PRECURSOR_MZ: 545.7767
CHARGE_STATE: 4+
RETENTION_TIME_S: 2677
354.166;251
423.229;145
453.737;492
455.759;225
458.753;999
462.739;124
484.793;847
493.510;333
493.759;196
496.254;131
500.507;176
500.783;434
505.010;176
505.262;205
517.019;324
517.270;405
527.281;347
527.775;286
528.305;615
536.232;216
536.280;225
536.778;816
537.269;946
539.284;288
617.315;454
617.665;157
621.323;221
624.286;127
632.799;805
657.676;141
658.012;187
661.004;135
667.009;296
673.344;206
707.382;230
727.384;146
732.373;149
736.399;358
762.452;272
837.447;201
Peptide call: DRKTGNFQTTDLGRIASHY
Probability correct: 60%
Fragment ions: 458.753 is y8++ | 617.315 is y11++ | 517.019 is y18++++ | 632.799 is b11++ | 621.323 is b17+++ | 667.009 is b18+++ | 624.286 is b11-NH3++ | 517.270 is y18++++ isotope

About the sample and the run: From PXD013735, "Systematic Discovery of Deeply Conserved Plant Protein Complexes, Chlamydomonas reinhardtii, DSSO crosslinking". The sample material stems from Chlamydomonas reinhardtii. The sample: run type: fraction series; strain: UTEX 90; material: whole-cell native extract; treatment: DSSO crosslinking (0.5 mM, 1 hour); extract: size exclusion chromatography fraction of native extract; fraction: SEC fraction 14. The proteins had been digested by chymotrypsin. Instrument = Orbitrap Fusion Lumos; fragmentation = CID.